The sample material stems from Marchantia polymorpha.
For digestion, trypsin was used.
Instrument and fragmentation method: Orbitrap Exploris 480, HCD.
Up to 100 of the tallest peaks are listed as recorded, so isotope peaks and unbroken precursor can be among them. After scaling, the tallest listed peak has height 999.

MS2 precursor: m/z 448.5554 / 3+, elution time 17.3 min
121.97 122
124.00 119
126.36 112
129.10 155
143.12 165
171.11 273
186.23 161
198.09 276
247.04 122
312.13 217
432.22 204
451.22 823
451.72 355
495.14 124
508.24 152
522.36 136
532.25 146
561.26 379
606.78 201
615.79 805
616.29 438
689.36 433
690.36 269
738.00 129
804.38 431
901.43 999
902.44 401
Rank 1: LGGTNPDKEQER (confidence 99%)
Modified residues: none; Molecular formula: C54H90N18O22; Error: -2.5 ppm; Backbone bonds with an ion: 8 of 11; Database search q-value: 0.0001; From protein: Uncharacterized protein (AXG93_3242s1560, A0A176WIQ6); Position in protein: 41-52; Taxon: Marchantia polymorpha; Order taken from the database: G3-T4, Q10-R12
What each peak is: 143.12 [a2], 171.11 [b2], 432.22 [y3], 451.22 [y7++], 451.72 [y7++ isotope], 508.24 [y8++], 561.26 [y4], 606.78 [y11-H2O++], 615.79 [y11++], 616.29 [y11++ isotope], 689.36 [y5], 690.36 [y5 isotope], 804.38 [y6], 901.43 [y7], 902.44 [y7 isotope]